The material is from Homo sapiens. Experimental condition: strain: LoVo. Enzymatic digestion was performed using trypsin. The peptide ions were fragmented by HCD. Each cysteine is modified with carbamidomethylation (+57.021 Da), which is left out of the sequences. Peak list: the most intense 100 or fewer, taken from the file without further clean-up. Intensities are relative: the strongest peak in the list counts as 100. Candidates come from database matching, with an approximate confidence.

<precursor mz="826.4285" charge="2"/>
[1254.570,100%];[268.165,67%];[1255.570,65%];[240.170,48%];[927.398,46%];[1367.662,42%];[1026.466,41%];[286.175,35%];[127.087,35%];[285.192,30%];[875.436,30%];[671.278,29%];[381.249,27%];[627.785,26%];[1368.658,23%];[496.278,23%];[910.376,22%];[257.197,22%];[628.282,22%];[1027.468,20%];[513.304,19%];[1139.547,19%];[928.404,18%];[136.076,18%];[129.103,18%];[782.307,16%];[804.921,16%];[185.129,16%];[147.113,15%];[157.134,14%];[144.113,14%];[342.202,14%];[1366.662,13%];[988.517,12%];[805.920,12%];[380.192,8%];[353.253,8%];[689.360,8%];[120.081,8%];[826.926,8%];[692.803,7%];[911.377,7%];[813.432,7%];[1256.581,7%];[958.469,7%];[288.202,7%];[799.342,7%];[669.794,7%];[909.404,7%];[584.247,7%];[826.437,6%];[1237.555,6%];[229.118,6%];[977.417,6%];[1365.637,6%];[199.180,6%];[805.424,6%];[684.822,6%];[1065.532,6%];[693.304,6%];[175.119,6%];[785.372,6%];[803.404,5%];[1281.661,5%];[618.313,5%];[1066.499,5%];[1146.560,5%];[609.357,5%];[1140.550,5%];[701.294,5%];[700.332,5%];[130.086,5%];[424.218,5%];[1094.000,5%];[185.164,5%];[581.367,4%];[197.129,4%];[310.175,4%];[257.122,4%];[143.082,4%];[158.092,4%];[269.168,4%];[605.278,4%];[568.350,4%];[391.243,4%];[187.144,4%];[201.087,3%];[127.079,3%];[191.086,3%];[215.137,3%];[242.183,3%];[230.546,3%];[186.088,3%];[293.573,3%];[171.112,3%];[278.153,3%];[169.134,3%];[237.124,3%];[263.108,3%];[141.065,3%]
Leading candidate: (carb)-KLLDLVQQSCNYK (high, 95%); alternatively K(carb)LLDLVQQSCNYK (very low, 5%)
Chemical formula: C71H118N20O23S
Error: +1.5 ppm
Stretches of unproven order: K1-L2
Ions assigned, assuming the first: 129.103 [y1-H2O]; 130.086 [y1-NH3]; 136.076 [imm Y]; 144.113 [a1]; 147.113 [y1]; 229.118 [LD internal]; 257.122 [QQ internal]; 257.197 [a2]; 268.165 [b2-NH3]; 269.168 [b2-NH3+i]; 285.192 [b2]; 310.175 [y2]; 342.202 [LLD internal]; 381.249 [b3-NH3]; 424.218 [y3]; 496.278 [b4-NH3]; 513.304 [b4]; 584.247 [y4]; 609.357 [b5-NH3]; 627.785 [y10²⁺]; 628.282 [y10²⁺+i]; 671.278 [y5]; 782.307 [y6-NH3]; 799.342 [y6]; 910.376 [y7-NH3]; 911.377 [y7-NH3+i]; 927.398 [y7]; 928.404 [y7+i]; 1026.466 [y8]; 1027.468 [y8+i]; 1139.547 [y9]; 1140.550 [y9+i]; 1237.555 [y10-NH3]; 1254.570 [y10]; 1255.570 [y10+i]; 1256.581 [y10+2i]; 1367.662 [y11]; 1368.658 [y11+i]